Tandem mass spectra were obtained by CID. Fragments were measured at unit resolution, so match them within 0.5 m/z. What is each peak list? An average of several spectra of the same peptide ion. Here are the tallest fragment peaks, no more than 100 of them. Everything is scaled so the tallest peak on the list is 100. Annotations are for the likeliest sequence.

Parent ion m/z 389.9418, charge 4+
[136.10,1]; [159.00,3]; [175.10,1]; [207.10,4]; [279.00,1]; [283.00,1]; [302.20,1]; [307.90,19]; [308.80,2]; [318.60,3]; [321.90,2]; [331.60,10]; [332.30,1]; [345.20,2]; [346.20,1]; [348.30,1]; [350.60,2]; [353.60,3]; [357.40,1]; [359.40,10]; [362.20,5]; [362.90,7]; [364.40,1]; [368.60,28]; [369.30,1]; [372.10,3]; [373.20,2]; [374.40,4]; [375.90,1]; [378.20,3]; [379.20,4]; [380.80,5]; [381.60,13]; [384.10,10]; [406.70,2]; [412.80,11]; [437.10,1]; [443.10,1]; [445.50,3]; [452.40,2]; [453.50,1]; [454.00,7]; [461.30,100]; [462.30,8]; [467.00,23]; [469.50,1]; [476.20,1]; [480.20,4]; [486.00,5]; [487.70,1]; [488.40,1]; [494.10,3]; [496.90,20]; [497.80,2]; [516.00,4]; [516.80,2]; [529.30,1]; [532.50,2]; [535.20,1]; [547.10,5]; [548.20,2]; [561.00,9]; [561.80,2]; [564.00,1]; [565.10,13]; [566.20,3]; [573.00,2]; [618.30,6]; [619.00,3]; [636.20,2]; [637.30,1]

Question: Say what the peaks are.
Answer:
461.30: y8^2+
467.00: y13^3+
496.90: y9^2+
307.90: y8^3+
565.10: b6
412.80: y7^2+ or y12^3+
331.60: y9^3+
561.00: y11^2+
494.10: b5
566.20: b6 13C
159.00: b2

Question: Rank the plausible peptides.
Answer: TGYDGAAPPKGETHR
Chance of being right: 0.99
Competing matches: none found

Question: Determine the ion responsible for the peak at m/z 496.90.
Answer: The m/z 496.90 peak is y9^2+, meaning the last 9 residues (APPKGETHR), charge 2+.